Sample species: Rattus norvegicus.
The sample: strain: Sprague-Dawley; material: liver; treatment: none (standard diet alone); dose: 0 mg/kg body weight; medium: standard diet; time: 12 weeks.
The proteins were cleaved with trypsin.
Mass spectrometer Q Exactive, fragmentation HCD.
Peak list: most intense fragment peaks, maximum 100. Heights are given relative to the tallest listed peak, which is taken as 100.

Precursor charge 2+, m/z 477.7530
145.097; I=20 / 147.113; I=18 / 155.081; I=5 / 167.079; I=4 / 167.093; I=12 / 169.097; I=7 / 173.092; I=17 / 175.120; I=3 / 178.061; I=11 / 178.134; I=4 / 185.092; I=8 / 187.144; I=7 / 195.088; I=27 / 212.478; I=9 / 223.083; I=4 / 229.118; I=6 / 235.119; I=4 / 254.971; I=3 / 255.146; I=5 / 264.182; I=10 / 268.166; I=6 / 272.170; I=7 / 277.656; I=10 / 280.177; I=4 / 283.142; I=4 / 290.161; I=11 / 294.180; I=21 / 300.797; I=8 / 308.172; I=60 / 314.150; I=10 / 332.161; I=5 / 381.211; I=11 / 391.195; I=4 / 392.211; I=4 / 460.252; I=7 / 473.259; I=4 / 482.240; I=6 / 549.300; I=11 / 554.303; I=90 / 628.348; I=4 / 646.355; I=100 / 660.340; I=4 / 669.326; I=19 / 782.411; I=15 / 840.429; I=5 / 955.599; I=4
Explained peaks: 554.303 is y5, 145.097 is a2, 669.326 is y6, 173.092 is b2, 782.411 is y7, 277.656 is y5(2+), 272.170 is y2, 268.166 is b3-H2O, 255.146 is y2-NH3, 155.081 is b2-H2O, 175.120 is y1
Interpretation: ATLDPNAPR 0.99
Explained intensity: 32%; Backbone bonds with an ion: 5 of 8; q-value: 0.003; Measured neutral mass: 953.491 Da; Stretches of unproven order: A1-T2, P5-A7